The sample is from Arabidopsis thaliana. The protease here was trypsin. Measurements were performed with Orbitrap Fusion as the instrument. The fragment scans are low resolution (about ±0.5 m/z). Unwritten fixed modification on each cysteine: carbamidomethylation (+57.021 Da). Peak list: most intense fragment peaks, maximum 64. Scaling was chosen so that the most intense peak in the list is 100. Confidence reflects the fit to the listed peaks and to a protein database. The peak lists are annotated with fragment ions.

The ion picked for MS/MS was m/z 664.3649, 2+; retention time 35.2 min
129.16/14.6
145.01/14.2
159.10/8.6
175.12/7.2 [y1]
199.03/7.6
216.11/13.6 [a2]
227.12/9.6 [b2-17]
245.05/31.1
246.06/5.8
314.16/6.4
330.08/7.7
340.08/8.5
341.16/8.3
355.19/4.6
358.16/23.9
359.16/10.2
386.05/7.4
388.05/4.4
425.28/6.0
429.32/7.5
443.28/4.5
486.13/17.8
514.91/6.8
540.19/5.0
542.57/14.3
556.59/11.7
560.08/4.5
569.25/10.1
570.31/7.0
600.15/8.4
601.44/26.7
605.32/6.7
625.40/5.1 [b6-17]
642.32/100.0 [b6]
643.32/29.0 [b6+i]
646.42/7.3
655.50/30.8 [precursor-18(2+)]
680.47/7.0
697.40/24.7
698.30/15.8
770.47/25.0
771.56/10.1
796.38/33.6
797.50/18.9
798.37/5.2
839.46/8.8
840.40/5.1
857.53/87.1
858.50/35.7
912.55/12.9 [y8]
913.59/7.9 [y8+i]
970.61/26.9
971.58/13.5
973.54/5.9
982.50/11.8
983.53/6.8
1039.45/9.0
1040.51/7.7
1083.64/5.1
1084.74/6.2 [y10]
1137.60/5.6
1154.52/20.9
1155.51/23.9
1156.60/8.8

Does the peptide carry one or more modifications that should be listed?
No, nothing to report.

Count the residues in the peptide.
12 residues in total.

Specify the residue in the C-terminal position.
Arginine (R)

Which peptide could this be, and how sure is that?
- KDATPEEVLVAR (0.90)
- EDLLSKPEQIR (0.05)

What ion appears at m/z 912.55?
The peak at m/z 912.55 comes from y8, that is, the last 8 residues (PEEVLVAR), charge 1+.

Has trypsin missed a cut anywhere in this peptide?
The count is 1, after K1.

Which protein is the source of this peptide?
Phosphoglucan, water dikinase, chloroplastic (GWD3, Q6ZY51), residues 333 to 344; number of other genes with the same peptide: 4.